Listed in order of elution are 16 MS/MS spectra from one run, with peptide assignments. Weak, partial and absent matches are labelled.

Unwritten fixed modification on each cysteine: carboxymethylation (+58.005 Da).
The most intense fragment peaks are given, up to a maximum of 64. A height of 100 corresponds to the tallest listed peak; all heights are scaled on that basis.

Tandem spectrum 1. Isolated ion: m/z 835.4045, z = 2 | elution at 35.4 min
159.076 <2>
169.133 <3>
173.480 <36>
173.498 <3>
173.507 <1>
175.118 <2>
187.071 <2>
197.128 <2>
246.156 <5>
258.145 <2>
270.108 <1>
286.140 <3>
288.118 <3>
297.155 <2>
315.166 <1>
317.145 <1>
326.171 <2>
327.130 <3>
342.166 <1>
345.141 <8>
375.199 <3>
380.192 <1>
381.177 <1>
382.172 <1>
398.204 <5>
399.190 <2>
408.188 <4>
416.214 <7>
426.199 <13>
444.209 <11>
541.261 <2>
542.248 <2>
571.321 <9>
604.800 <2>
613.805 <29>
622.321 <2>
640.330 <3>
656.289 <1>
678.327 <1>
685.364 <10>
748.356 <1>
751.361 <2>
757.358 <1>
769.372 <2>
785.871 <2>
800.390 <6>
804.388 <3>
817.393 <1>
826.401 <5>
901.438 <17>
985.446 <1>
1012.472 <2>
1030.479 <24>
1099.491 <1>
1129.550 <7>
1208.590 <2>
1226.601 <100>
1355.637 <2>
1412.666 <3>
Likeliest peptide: VGTGEPVETDNPVEAR
Reliability: confident
Mass error: -0.6 ppm
What each peak is: 1226.60 y11, 613.81 y11++, 1030.48 y9, 901.44 y8, 426.20 b5-H2O, 444.21 b5, 685.36 y6, 571.32 y5, 345.14 GTGE internal, 416.21 a5, 1129.55 y10, 800.39 y7, 826.40 p-H2O++, 246.16 y2, 640.33 b7, 169.13 PV-CO internal, 327.13 DNP internal, 1412.67 y13, 375.20 y3, 288.12 TGE internal, 1355.64 y12, 604.80 y11-H2O++, 1208.59 y11-H2O, 187.07 GE internal, 258.15 b3, 326.17 EPV internal, 769.37 b8, 197.13 PV internal, 541.26 b6, 751.36 b8-H2O, 297.16 b4-H2O, 785.87 y15++, 542.25 PVETD internal, 159.08 GT internal, 622.32 b7-H2O, 175.12 y1, 1012.47 y9-H2O, 656.29 PVETDN internal, 315.17 b4, 270.11 TGE-H2O internal, 678.33 y12++, 757.36 y14++, 985.45 b10, 1099.49 b11, 748.36 y14-H2O++

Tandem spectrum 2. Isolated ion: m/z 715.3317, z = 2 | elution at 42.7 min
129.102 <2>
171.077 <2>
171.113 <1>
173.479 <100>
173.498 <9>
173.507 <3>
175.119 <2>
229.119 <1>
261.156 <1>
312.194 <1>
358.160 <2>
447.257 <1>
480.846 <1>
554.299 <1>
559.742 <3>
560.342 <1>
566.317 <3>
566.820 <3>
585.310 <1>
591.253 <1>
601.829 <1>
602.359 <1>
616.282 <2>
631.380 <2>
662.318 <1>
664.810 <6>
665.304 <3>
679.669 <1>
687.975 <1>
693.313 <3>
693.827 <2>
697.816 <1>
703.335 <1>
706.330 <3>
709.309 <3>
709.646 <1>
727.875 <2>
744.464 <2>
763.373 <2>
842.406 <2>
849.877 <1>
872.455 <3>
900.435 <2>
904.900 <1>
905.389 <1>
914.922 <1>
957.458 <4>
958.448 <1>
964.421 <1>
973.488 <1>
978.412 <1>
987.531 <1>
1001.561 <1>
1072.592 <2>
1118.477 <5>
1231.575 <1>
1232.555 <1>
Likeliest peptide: TPLCGHCNSIIR
Reliability: confident
Mass error: -0.1 ppm
What each peak is: 664.81 y11++, 1118.48 y9, 957.46 y8, 706.33 p-H2O++, 559.74 y9++, 616.28 y10++, 175.12 y1, 763.37 y6, 900.44 y7, 1231.58 y10, 312.19 b3, 602.36 y5, 171.11 a2

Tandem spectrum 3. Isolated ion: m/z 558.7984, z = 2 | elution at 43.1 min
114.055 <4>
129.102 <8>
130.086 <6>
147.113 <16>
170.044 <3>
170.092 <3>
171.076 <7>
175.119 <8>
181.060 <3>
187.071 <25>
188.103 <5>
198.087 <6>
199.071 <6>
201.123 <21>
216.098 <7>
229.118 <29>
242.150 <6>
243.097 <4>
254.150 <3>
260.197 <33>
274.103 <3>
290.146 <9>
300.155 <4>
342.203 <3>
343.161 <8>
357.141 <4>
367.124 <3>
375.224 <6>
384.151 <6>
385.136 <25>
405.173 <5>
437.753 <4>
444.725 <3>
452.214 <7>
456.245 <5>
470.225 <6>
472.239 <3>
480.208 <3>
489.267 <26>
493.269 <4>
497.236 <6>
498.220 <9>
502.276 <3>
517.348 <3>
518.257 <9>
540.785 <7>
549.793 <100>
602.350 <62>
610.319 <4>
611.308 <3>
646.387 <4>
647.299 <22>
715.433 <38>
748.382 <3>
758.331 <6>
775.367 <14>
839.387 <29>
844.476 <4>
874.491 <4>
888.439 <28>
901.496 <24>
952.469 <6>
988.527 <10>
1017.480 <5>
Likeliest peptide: QSGEILNDIK
Reliability: confident
Mass error: -0.0 ppm
What each peak is: 549.79 p-H2O++, 602.35 y5, 715.43 y6, 260.20 y2, 839.39 b8-H2O, 229.12 DI internal, 489.27 y4, 385.14 b4-NH3, 187.07 GE internal, 901.50 y8, 201.12 DI-CO internal, 147.11 y1, 988.53 y9, 498.22 b5-NH3, 129.10 y1-H2O, 343.16 LND internal, 216.10 b2, 130.09 y1-NH3, 198.09 b2-H2O, 952.47 b9-H2O, 384.15 b4-H2O, 375.22 y3, 199.07 b2-NH3, 497.24 b5-H2O, 456.25 ILND internal, 188.10 a2, 300.16 GEI internal, 844.48 y7, 610.32 b6-H2O, 611.31 b6-NH3, 274.10 SGE internal, 472.24 y4-NH3

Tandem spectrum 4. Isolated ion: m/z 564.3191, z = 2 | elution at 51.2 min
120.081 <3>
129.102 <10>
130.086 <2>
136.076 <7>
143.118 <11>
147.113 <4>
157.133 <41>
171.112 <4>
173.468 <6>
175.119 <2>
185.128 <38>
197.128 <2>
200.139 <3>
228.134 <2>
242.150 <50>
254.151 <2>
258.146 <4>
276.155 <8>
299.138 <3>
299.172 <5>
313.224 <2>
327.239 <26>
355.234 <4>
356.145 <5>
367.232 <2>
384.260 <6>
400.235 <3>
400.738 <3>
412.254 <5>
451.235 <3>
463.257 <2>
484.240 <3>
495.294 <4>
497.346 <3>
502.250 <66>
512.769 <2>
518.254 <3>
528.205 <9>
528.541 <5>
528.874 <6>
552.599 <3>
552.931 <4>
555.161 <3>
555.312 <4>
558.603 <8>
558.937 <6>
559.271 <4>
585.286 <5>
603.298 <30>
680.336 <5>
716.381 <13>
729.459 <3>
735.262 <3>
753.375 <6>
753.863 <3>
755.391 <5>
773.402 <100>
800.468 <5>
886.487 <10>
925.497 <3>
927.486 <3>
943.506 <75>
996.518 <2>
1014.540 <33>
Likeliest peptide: IAGLGLTPEEK
Reliability: confident
Mass error: +0.2 ppm
Protein's organism: Sus scrofa
What each peak is: 773.40 y7, 943.51 y9, 502.25 y4, 242.15 b3, 157.13 a2, 185.13 b2, 1014.54 y10, 603.30 y5, 327.24 a4, 716.38 y6, 143.12 GL-CO internal, 886.49 y8, 129.10 y1-H2O, 276.16 y2, 384.26 a5, 585.29 y5-H2O, 412.25 b5, 299.17 AGLG internal, 755.39 y7-H2O, 356.15 PEE internal, 147.11 y1, 258.15 y2-H2O, 171.11 GL internal, 355.23 b4, 555.31 p-H2O++, 484.24 y4-H2O, 925.50 y9-H2O, 130.09 y1-NH3, 463.26 y9-H2O++, 228.13 GLG internal

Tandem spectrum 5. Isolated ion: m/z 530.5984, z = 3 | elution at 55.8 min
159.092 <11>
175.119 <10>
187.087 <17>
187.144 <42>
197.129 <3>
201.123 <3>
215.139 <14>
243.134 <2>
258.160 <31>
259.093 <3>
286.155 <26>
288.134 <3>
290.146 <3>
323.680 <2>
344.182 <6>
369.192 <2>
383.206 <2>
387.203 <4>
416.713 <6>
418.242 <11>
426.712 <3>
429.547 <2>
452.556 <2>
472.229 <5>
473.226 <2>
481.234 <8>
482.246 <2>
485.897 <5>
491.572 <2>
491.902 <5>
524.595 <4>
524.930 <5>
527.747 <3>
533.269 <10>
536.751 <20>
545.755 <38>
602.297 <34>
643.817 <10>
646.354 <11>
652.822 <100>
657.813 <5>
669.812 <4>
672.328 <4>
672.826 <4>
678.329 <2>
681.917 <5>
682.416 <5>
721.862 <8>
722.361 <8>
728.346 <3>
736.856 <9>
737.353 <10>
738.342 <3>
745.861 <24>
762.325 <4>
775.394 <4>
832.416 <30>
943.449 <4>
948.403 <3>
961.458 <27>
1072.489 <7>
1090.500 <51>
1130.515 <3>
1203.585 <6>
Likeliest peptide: VWTIEEGELDKDR
Reliability: confident
Mass error: +0.0 ppm
What each peak is: 652.82 y11++, 1090.50 y9, 187.14 TI-CO internal, 545.76 y9++, 602.30 y10++, 258.16 a2, 832.42 y7, 961.46 y8, 286.16 b2, 745.86 y12++, 536.75 y9-H2O++, 215.14 TI internal, 646.35 y5, 159.09 W immonium, 418.24 y3, 737.35 y12-NH3++, 533.27 y4, 175.12 y1, 643.82 y11-H2O++, 736.86 y12-H2O++, 481.23 y8++, 1072.49 y9-H2O, 416.71 y7++, 1203.59 y10, 344.18 TIE internal, 524.93 p-H2O+++ iso1, 472.23 y8-H2O++, 775.39 y6, 387.20 b3, 524.60 p-H2O+++, 943.45 y8-H2O, 290.15 y2, 288.13 WT internal, 259.09 EE internal, 197.13 TI-H2O internal, 323.68 y5++, 243.13 IE internal, 369.19 b3-H2O, 473.23 TIEE internal

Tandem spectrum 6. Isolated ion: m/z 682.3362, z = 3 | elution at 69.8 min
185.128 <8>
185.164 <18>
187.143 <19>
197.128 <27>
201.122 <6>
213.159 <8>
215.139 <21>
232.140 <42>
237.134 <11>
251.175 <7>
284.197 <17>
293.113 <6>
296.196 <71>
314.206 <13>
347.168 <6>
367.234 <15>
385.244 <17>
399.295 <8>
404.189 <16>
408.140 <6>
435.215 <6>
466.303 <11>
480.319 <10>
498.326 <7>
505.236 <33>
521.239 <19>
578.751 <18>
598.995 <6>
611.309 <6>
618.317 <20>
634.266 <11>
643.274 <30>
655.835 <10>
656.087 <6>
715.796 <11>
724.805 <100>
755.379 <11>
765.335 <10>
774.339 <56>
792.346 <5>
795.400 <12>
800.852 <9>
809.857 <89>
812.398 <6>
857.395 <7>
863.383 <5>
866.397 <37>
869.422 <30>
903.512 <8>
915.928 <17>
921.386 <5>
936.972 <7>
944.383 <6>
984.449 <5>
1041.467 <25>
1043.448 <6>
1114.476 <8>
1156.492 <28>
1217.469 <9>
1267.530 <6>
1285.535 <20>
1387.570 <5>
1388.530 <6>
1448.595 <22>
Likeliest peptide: ITVLCLPCLLGEDPETGR
Reliability: tentative
What each peak is: 809.86 y14++, 296.20 b3-H2O, 232.14 y2, 866.40 y15++, 197.13 b2-H2O, 215.14 b2, 187.14 a2, 915.93 y16++, 284.20 LLG internal, 314.21 b3, 800.85 y14-H2O++, 857.40 y15-H2O++

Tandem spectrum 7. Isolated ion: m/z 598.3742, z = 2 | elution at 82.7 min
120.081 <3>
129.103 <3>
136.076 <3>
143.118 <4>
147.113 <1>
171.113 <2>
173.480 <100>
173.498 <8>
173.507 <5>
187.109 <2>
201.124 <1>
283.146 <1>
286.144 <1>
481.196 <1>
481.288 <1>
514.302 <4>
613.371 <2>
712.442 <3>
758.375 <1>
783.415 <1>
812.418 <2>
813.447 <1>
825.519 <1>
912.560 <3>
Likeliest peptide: LGLSLVVPGGGVK
Reliability: fairly confident
Mass error: +0.2 ppm
What each peak is: 514.30 y6, 143.12 a2, 712.44 y8, 912.56 y10, 129.10 y1-H2O, 613.37 y7, 171.11 b2, 825.52 y9, 147.11 y1

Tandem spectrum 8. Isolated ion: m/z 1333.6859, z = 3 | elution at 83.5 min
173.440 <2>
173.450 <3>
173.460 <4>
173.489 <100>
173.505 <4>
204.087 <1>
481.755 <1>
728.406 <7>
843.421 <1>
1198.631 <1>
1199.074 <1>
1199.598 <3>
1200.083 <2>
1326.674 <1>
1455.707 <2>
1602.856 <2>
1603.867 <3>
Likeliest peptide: LIEKPQQAPDQQLLPNQDLSSTVEGAGGQEVPGAGALSR
Reliability: tentative
What each peak is: 728.41 y8, 1603.87 b14 iso1, 1602.86 b14, 1455.71 y16, 1199.07 y25++, 1198.63 y13, 1326.67 y15

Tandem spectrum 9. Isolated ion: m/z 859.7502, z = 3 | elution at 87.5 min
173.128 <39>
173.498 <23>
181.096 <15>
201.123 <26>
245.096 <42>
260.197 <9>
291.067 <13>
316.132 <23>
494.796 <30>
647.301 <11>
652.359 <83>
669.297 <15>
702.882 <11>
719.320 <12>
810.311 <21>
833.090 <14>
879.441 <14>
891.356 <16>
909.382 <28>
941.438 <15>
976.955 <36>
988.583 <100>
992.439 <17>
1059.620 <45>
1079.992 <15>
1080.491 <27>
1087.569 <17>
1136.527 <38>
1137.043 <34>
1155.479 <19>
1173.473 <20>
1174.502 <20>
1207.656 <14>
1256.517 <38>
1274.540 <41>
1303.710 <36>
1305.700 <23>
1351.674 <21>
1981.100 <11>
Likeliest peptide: ECPEGHVVTYTPM[Oxidation]APGNYLIAIK
Reliability: fairly confident
Mass error: -0.1 ppm
What each peak is: 988.58 y9, 652.36 y12++, 1059.62 y10, 245.10 PM[Oxidation] internal, 1274.54 b11, 173.13 VT-CO internal, 1256.52 b11-H2O, 1303.71 y12, 494.80 y9++, 909.38 b8, 201.12 VT internal, 316.13 PM[Oxidation]A internal, 810.31 b7, 1155.48 b10-H2O, 291.07 b2, 702.88 y13++, 260.20 y2

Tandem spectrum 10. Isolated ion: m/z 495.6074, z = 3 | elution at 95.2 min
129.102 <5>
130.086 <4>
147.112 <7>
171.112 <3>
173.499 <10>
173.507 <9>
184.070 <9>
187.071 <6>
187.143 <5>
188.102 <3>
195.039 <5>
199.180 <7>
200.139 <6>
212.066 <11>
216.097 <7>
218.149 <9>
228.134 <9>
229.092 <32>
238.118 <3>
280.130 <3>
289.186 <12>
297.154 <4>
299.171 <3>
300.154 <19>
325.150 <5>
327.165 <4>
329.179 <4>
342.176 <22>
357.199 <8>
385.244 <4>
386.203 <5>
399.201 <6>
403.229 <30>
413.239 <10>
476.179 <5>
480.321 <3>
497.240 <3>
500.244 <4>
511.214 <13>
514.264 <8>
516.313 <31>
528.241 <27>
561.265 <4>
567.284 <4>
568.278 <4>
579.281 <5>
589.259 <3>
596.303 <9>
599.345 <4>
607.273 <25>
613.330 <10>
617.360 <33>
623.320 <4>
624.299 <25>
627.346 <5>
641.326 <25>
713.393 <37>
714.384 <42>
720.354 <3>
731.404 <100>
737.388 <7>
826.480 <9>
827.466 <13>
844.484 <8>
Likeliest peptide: NNLGELINTLNAAK
Reliability: confident
Mass error: +0.6 ppm
What each peak is: 731.40 y7, 714.38 y7-NH3, 713.39 y7-H2O, 617.36 y6, 229.09 b2, 516.31 y5, 403.23 y4, 528.24 b5, 624.30 b6-NH3, 641.33 b6, 342.18 b3, 300.15 LGE internal, 511.21 b5-NH3, 827.47 y8-NH3, 289.19 y3, 212.07 b2-NH3, 413.24 LGEL internal, 613.33 a6, 218.15 y2, 826.48 y8-H2O, 228.13 NL internal, 844.48 y8, 357.20 y7-H2O++, 737.39 b7-NH3, 147.11 y1, 216.10 NT internal, 200.14 y2-H2O, 187.07 GE internal, 399.20 b4, 325.15 b3-NH3, 386.20 y4-NH3, 129.10 y1-H2O, 500.24 a5, 130.09 y1-NH3, 329.18 INT internal, 599.35 y6-H2O, 299.17 LNA internal, 188.10 NT-CO internal, 171.11 LG internal

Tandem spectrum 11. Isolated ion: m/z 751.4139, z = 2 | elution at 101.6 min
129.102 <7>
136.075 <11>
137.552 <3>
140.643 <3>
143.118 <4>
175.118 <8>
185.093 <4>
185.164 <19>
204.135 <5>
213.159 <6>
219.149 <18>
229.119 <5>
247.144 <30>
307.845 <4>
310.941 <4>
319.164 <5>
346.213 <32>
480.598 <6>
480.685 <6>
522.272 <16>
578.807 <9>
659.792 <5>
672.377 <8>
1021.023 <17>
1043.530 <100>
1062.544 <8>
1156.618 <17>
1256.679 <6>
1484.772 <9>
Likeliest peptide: VFVLPCIQQIQR
Reliability: fairly confident
Mass error: +0.7 ppm
What each peak is: 1043.53 y8, 346.21 b3, 247.14 b2, 185.16 VL-CO internal, 219.15 a2, 1156.62 y9, 522.27 y8++, 578.81 y9++, 672.38 y5, 175.12 y1, 213.16 VL internal

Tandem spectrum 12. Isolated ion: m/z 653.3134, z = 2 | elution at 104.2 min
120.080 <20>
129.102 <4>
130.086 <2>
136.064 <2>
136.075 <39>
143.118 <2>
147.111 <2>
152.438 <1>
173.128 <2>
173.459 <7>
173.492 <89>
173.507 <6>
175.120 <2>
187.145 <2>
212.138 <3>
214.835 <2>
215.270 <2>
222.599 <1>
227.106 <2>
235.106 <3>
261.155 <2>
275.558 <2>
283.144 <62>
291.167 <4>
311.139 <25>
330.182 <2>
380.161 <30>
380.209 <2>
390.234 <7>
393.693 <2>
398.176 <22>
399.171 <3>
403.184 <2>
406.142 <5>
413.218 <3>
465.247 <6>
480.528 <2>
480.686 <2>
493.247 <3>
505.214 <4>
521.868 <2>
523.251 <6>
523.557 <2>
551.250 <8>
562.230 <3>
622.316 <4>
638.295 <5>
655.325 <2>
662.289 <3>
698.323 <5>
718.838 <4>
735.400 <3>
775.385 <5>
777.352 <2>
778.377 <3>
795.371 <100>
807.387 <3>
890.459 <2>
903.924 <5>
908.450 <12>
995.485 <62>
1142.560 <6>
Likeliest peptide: YFSLPFCVGSK
Reliability: confident
Mass error: +0.9 ppm
What each peak is: 795.37 y7, 995.49 y9, 283.14 a2, 136.08 Y immonium, 380.16 b3-H2O, 311.14 b2, 398.18 b3, 120.08 F immonium, 908.45 y8, 551.25 y5, 390.23 y4, 1142.56 y10, 698.32 y6, 406.14 PFC internal, 291.17 y3, 129.10 y1-H2O, 505.21 PFCV internal, 493.25 b4-H2O, 235.11 FS internal, 562.23 PFCVG internal, 777.35 y7-H2O, 890.46 y8-H2O, 147.11 y1, 130.09 y1-NH3

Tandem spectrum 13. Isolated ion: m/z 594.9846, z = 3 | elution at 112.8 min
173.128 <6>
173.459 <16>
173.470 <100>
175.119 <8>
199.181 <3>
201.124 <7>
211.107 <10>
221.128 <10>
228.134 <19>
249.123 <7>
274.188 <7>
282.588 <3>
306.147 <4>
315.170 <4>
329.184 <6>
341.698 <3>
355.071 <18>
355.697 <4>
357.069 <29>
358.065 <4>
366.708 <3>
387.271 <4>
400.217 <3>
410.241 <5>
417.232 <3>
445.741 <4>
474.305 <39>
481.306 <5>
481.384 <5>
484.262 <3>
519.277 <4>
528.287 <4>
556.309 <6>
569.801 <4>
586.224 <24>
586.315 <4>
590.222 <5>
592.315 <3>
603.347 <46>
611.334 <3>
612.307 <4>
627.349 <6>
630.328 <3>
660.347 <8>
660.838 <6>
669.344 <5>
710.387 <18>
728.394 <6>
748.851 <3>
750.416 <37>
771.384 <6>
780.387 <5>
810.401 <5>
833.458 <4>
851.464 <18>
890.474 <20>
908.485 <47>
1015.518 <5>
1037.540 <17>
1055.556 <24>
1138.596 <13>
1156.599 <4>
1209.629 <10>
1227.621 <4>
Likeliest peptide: VQSLQATFGTFESIVR
Reliability: confident
Mass error: +0.4 ppm
What each peak is: 908.49 y8, 603.35 y5, 474.31 y4, 750.42 y6, 1055.56 y9, 890.47 y8-H2O, 228.13 b2, 710.39 b7-H2O, 851.46 y7, 1037.54 y9-H2O, 1138.60 y10-H2O, 1209.63 y11-H2O, 211.11 b2-NH3, 221.13 TF-CO internal, 175.12 y1, 249.12 TF internal, 201.12 SL internal, 274.19 y2, 627.35 b6, 173.13 SL-CO internal, 329.18 QSL internal, 556.31 b5, 728.39 b7, 410.24 b4-H2O, 669.34 y12-H2O++, 1015.52 b10-H2O, 315.17 b3, 519.28 y9-H2O++, 1156.60 y10, 569.80 y10-H2O++, 445.74 y8-H2O++, 833.46 y7-H2O, 306.15 TFG internal, 586.32 y5-NH3, 387.27 y3, 528.29 y9++, 400.22 SLQA internal, 417.23 y7-H2O++, 366.71 y6-H2O++

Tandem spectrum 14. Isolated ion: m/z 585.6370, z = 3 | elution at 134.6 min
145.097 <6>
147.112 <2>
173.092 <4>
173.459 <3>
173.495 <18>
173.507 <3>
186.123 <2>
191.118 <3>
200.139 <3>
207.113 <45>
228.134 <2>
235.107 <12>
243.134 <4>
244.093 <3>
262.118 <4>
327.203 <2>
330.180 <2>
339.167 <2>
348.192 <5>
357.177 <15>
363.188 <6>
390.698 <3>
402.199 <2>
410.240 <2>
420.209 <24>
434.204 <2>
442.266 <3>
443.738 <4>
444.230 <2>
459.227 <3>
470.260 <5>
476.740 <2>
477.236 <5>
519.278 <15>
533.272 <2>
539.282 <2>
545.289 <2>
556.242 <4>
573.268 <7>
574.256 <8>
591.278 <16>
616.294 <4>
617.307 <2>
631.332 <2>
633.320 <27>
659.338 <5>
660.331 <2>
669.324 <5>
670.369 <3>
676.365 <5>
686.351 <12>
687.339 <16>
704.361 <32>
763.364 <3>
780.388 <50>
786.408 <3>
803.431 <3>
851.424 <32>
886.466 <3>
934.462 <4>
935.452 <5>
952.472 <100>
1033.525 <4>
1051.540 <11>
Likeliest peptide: SFLENLVTAFNVGSEK
Reliability: confident
Mass error: +0.3 ppm
What each peak is: 952.47 y9, 780.39 y7, 207.11 a2, 704.36 b6, 851.42 y8, 633.32 y6, 420.21 y4, 687.34 b6-NH3, 591.28 b5, 519.28 y5, 357.18 LEN internal, 235.11 b2, 686.35 b6-H2O, 1051.54 y10, 574.26 b5-NH3, 573.27 b5-H2O, 363.19 y3, 477.24 b4, 348.19 b3, 676.37 a6, 935.45 y9-NH3, 470.26 LENL internal, 616.29 y6-NH3, 262.12 FN internal, 934.46 y9-H2O, 173.09 y3-H2O++, 1033.53 y10-H2O, 243.13 LE internal, 786.41 b7-NH3, 200.14 NL-CO internal, 459.23 b4-H2O, 390.70 y7++, 763.36 y7-NH3, 244.09 EN internal, 803.43 b7, 886.47 b8-H2O, 147.11 y1, 330.18 b3-H2O, 434.20 TAFN internal, 228.13 NL internal, 339.17 LEN-H2O internal, 402.20 y4-H2O, 476.74 y9++, 327.20 NLV internal

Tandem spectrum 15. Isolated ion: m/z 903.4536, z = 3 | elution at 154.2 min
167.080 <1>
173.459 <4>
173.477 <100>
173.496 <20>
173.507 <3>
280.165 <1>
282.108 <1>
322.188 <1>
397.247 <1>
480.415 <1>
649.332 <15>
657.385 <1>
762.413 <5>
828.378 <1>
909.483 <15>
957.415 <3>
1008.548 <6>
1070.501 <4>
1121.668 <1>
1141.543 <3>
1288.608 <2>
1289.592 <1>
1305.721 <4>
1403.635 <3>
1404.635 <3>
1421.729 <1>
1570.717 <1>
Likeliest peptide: AADQAELEEIAFDPSLVFIPTEFR
Reliability: fairly confident
Mass error: +0.3 ppm
What each peak is: 909.48 y7, 649.33 y5, 1008.55 y8, 762.41 y6, 1070.50 b10, 1305.72 y11, 1404.64 b13 iso1, 1403.64 b13, 957.42 b9, 1141.54 b11, 1288.61 b12, 322.19 y2, 397.25 PSLV internal, 828.38 b8

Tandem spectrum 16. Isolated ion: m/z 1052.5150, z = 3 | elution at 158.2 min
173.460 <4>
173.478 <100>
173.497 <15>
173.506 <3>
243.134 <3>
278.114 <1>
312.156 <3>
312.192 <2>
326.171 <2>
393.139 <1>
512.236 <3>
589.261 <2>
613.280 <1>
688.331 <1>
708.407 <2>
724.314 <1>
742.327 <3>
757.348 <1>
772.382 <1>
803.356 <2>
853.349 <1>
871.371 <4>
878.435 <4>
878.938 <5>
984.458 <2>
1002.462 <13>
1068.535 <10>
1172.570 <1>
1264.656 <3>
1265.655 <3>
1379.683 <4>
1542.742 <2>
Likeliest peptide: TPIPWLSSGEPVDYNVDIGIPLDGETEEL
Reliability: fairly confident
Mass error: -0.1 ppm
Protein's organism: Sus scrofa
What each peak is: 1002.46 y9, 1068.54 b10, 1379.68 b13, 243.13 y2-H2O, 1265.66 b12 iso1, 512.24 PLDGE internal, 1264.66 b12, 312.16 PVD internal, 984.46 y9-H2O, 589.26 PVDYN internal, 708.41 b6, 326.17 EPV internal, 312.19 b3, 1542.74 b14, 613.28 PLDGET internal, 688.33 PVDYNV internal, 393.14 DYN internal, 1172.57 y11

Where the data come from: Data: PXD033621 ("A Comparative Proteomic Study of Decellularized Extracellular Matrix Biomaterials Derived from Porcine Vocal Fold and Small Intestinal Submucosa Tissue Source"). The specimen is from Sus scrofa. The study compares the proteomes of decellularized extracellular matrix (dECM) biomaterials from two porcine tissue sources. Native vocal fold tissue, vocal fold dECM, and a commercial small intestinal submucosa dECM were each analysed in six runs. Sample conditions: material: vocal fold; treatment: decellularized. The protease here was trypsin. Spectrometer: Orbitrap Fusion.